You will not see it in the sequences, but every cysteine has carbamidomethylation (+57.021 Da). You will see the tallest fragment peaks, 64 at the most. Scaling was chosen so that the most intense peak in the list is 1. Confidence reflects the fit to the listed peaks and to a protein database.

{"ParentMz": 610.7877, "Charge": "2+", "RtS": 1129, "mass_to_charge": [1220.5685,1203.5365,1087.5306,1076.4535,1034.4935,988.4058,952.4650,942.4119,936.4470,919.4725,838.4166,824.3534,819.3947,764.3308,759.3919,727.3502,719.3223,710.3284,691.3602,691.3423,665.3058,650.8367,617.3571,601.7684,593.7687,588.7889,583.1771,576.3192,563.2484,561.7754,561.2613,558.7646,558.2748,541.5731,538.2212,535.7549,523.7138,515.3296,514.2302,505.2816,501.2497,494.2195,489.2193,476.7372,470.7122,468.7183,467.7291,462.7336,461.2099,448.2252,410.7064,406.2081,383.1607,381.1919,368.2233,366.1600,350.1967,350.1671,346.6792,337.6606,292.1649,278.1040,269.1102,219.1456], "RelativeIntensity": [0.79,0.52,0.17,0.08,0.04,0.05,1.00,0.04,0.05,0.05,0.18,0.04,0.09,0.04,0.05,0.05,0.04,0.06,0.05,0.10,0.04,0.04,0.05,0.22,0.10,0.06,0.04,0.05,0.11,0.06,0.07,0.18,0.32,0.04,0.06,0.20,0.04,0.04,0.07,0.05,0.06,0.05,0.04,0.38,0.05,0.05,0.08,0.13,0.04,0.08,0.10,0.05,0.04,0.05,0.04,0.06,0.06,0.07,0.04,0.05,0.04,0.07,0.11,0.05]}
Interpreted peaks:
269.1102,y2 +YS
383.1607,y3 +N
368.2233,b4
505.2816,b5 +H
576.3192,b6 +A
691.3602,b7 +D
838.4166,b8 +F
952.4650,b9 +N
476.7372,b9(2+)
558.2748,b10(2+) +Y
538.2212,y10-17(2+)
337.6606,b7-17(2+)
410.7064,b8-18(2+)
467.7291,b9-18(2+)
1220.5685,precursor
First choice: KPAAHADFNYS
ID confidence: confident
Modified residues: none
Molecular formula: C55H77N15O17
Error: -1.1 ppm
Matched intensity: 47%
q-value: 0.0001
Taxon: Caulobacter vibrioides
Specificity: one end was not made by the enzyme
Residues whose order the peaks leave open: K1-A4

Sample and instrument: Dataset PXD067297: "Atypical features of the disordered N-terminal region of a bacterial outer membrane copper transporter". Organism(s): Caulobacter vibrioides NA1000. The sample: strain: NA1000; medium: PYE. Proteolysis was carried out with trypsin. Spectra from timsTOF Pro.